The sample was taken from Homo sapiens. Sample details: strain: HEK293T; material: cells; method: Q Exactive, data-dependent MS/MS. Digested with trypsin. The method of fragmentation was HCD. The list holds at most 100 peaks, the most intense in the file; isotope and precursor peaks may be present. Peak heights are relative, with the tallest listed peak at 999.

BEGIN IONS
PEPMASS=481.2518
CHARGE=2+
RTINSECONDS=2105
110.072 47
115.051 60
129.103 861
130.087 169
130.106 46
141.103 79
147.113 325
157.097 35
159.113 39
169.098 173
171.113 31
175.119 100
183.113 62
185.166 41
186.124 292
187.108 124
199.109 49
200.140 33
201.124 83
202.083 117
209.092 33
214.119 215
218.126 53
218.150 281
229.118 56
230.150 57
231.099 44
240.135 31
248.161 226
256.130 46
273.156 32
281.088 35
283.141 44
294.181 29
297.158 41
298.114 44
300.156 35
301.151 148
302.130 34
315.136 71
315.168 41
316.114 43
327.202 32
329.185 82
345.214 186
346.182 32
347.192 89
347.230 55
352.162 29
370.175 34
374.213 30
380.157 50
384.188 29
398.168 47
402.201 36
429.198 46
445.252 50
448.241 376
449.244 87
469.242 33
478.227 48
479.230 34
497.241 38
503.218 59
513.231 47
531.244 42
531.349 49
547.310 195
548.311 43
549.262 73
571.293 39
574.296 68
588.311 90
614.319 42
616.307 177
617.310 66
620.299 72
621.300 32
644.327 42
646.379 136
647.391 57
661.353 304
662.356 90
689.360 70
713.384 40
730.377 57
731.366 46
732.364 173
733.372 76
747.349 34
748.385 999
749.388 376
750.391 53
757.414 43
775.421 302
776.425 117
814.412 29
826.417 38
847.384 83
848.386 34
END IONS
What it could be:
1. GGVSNVTEAK, 99%
Modified residues: none | Chemical formula: C39H68N12O16 | Matched intensity: 60% | Bond coverage: 8 of 9 | From protein: DNA replication ATP-dependent helicase/nuclease DNA2 (DNA2, P51530) | Location: 909-918 | Observed mass: 960.489 Da | Residues whose order the peaks leave open: none
Assigned peaks: 115.051 b2; 129.103 y1-H2O; 130.087 y1-NH3; 130.106 y1-H2O isotope; 147.113 y1; 157.097 int(GV); 159.113 int(VS-CO); 169.098 int(VS-H2O); 186.124 a3; 187.108 int(VS); 200.140 y2-H2O; 201.124 y2-NH3; 202.083 int(SN); 214.119 b3; 218.150 y2; 231.099 int(TE); 273.156 a4; 283.141 b4-H2O; 297.158 int(NVT-H2O); 301.151 b4; 315.168 int(NVT); 329.185 y3-H2O; 347.192 y3; 398.168 b5-NH3; 402.201 int(SNVT); 448.241 y4; 449.244 y4 isotope; 497.241 b6-NH3; 547.310 y5; 548.311 y5 isotope; 644.327 y6-NH3; 661.353 y6; 662.356 y6 isotope; 730.377 y7-H2O; 748.385 y7; 749.388 y7 isotope; 750.391 y7 2nd isotope